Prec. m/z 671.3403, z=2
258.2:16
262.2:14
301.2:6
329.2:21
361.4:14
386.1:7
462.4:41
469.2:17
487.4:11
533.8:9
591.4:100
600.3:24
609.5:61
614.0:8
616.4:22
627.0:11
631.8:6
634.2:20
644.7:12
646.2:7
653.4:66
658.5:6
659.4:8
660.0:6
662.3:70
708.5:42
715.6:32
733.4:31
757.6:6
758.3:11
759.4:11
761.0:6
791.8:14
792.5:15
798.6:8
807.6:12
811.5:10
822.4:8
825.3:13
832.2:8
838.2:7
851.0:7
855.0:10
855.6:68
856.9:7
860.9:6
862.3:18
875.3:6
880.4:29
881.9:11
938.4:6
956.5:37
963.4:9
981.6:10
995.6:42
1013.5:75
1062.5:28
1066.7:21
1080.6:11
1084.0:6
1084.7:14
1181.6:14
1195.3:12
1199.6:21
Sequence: AADAGTFVFTVDK [99%]
Error: +3.6 ppm; Explained intensity: 67%; Precursor neutral mass: 1340.666 Da; Order not shown by the fragments: D12-K13
Identified fragments:
258.2:16 = b3
262.2:14 = y2
301.2:6 = a4
329.2:21 = b4
361.4:14 = y3
386.1:7 = b5
462.4:41 = y4
469.2:17 = b6-H2O
487.4:11 = b6
533.8:9 = unassigned
591.4:100 = y11-H2O++ or y5-H2O
600.3:24 = y11++
609.5:61 = y5
614.0:8 = unassigned
616.4:22 = b7-H2O
627.0:11 = unassigned
631.8:6 = unassigned
634.2:20 = b7
644.7:12 = unassigned
646.2:7 = unassigned
653.4:66 = unassigned
658.5:6 = unassigned
659.4:8 = unassigned
660.0:6 = unassigned
662.3:70 = precursor-H2O++
708.5:42 = y6
715.6:32 = unassigned
733.4:31 = b8
757.6:6 = unassigned
758.3:11 = unassigned
759.4:11 = unassigned
761.0:6 = unassigned
791.8:14 = unassigned
792.5:15 = unassigned
798.6:8 = unassigned
807.6:12 = unassigned
811.5:10 = unassigned
822.4:8 = unassigned
825.3:13 = unassigned
832.2:8 = unassigned
838.2:7 = unassigned
851.0:7 = unassigned
855.0:10 = unassigned
855.6:68 = y7
856.9:7 = unassigned
860.9:6 = unassigned
862.3:18 = unassigned
875.3:6 = unassigned
880.4:29 = b9
881.9:11 = unassigned
938.4:6 = y8-H2O
956.5:37 = y8
963.4:9 = b10-H2O
981.6:10 = b10
995.6:42 = unassigned
1013.5:75 = y9
1062.5:28 = b11-H2O
1066.7:21 = y10-H2O
1080.6:11 = b11
1084.0:6 = unassigned
1084.7:14 = y10
1181.6:14 = y11-H2O
1195.3:12 = unassigned
1199.6:21 = y11

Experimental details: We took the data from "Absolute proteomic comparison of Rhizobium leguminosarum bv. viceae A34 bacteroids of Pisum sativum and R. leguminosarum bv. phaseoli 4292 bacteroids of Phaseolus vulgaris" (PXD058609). Experimental condition: material: root nodule bacteroids. The protease used was trypsin. MS2 spectra: CID, acquired on LTQ Orbitrap. The fragment scans are low resolution (about ±0.5 m/z).